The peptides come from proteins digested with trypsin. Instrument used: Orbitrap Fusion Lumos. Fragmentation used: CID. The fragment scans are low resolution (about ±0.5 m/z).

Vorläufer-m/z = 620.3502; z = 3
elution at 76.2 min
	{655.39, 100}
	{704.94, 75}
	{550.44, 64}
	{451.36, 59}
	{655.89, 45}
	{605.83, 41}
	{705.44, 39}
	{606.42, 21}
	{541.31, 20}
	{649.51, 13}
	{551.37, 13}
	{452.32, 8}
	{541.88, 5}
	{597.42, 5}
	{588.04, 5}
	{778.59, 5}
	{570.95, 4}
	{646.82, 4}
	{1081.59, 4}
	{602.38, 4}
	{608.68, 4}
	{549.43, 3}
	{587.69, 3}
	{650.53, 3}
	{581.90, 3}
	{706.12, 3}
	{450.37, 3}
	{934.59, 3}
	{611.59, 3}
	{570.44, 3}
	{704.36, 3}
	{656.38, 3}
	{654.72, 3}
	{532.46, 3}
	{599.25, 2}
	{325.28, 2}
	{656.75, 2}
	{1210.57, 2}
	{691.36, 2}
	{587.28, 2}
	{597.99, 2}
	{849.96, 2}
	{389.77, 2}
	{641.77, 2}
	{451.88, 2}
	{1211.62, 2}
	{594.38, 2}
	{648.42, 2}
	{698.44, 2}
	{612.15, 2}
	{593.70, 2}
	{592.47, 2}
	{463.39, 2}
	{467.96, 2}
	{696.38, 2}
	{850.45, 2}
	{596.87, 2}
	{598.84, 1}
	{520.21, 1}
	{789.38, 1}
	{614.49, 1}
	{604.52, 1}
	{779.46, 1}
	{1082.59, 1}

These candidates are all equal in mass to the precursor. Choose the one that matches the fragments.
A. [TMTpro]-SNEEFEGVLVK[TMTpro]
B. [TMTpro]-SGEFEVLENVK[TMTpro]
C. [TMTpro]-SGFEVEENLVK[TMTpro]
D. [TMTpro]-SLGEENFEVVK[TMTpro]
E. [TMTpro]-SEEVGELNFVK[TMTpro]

Option D.

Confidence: 0.99
Identified fragments: 451.36 -> y1 | 550.44 -> y2 | 649.51 -> y3 | 325.28 -> y3(2+) | 778.59 -> y4 | 691.36 -> b4 | 934.59 -> b6 | 1081.59 -> b7 | 541.31 -> b7(2+) | 1210.57 -> b8 | 605.83 -> b8(2+) | 655.39 -> b9(2+) | 704.94 -> b10(2+) | 551.37 -> y2 isotope | 650.53 -> y3 isotope | 779.46 -> y4 isotope | 1082.59 -> b7 isotope | 1211.62 -> b8 isotope